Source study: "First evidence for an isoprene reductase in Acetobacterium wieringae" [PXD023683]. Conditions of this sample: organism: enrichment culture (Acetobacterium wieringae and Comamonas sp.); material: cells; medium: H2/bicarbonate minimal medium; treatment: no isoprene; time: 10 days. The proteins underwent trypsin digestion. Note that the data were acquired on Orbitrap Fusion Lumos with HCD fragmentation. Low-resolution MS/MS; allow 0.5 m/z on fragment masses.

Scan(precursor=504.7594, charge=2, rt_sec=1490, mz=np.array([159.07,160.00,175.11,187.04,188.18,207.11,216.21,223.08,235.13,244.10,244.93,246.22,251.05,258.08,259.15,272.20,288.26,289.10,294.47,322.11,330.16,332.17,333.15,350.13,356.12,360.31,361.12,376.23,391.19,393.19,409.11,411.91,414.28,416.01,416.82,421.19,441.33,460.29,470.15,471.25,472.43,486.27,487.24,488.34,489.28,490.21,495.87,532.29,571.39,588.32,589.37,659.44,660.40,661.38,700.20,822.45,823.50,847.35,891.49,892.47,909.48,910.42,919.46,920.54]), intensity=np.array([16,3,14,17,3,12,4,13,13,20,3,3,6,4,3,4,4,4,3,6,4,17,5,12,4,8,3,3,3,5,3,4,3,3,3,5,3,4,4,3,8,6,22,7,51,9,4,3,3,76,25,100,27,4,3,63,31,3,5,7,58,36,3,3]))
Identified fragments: 175.11 y1; 246.22 y2; 360.31 y3; 489.28 y4; 588.32 y5; 659.44 y6; 822.45 y7; 909.48 y8; 187.04 b2; 350.13 b3; 421.19 b4; 571.39 y5-NH3; 891.49 y8-H2O; 892.47 y8-NH3; 332.17 b3-H2O; 159.07 a2; 322.11 a3; 361.12 y3 13C; 490.21 y4 13C; 589.37 y5 13C; 660.40 y6 13C; 823.50 y7 13C; 910.42 y8 13C
Peptide call: VSYAVENAR
Match probability: 99%
Modifications: none
Molecular formula: C43H69N13O15
Precursor mass error: +0.6 ppm
Intensity explained: 73%
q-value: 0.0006
Observed mass: 1007.504 Da
Stretches of unproven order: none